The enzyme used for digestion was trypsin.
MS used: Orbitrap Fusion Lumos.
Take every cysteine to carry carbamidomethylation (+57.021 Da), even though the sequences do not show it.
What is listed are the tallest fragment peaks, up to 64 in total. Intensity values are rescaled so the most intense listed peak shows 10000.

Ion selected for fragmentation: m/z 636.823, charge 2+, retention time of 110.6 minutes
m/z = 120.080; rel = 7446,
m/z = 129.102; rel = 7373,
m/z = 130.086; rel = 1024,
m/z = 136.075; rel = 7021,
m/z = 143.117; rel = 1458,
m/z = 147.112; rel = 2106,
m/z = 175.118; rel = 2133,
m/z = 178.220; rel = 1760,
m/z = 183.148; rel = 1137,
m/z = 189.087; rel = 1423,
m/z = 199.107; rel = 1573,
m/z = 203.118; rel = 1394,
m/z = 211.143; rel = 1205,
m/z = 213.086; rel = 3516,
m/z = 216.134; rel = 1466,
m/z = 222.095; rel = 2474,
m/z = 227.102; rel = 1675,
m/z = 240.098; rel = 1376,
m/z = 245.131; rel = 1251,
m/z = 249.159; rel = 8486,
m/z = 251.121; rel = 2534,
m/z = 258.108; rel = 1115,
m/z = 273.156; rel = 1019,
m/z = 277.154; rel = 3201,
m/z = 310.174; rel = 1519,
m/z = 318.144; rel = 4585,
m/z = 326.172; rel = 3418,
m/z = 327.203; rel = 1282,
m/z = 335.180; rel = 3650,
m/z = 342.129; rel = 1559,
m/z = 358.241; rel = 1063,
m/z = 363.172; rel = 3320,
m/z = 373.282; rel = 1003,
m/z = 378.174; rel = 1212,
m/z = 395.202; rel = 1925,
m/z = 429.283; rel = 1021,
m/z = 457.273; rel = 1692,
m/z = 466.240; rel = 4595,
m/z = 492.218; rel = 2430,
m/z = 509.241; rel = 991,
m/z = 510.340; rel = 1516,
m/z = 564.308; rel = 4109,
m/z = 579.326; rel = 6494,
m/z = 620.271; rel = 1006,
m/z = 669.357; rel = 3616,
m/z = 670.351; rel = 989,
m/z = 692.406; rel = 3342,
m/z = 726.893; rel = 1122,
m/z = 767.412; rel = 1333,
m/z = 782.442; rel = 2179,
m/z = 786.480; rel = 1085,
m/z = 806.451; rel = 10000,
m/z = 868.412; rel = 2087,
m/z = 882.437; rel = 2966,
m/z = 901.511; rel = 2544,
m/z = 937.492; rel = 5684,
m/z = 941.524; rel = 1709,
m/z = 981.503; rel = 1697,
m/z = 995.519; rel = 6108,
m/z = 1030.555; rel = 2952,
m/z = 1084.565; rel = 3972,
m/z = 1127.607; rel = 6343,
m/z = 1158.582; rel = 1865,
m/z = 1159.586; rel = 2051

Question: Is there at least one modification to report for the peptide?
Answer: No modification to report.

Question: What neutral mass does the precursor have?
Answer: 1271.631 Da, the result of (m/z minus 1.00728) times 2.

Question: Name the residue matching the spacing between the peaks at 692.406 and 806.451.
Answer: The interval measures 114.045 and matches asparagine (N), residue mass 114.043.

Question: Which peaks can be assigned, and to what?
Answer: y1 = 175.118, y3 = 395.202, y4 = 466.240, y5 = 579.326, y6 = 692.406, y7 = 806.451, y8 = 937.492, y9 = 1084.565, b2 = 189.087, y3-NH3 = 378.174, b3-H2O = 318.144, imm(F) = 120.080, imm(Y) = 136.075

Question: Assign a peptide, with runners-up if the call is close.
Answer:
1. STFMNILAGYR, 99%
Probably mixed in: SKGLAPDLPEDLYHLIK (3+, m/z 637.02): y1 = 147.112, b2 = 216.134, b3 = 273.156, y3 = 373.282, b5 = 457.273, y4 = 510.340, b7 = 669.357, b8 = 782.442, y7 = 901.511, y8 = 1030.555, y9 = 1127.607